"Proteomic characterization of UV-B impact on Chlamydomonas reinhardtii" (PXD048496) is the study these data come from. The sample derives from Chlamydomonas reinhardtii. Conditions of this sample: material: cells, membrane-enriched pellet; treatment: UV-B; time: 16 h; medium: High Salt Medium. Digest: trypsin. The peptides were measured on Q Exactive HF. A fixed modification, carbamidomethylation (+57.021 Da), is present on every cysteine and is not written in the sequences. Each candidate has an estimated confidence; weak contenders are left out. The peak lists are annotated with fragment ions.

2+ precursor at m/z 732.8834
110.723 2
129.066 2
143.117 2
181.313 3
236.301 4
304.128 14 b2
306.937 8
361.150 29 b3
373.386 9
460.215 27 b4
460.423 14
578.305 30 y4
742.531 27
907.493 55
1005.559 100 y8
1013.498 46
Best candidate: (fo)-FQGVVSQLFQQR [toss-up, 40%]; else another sequence or form [toss-up, 60%]
Measured neutral mass: 1463.752 Da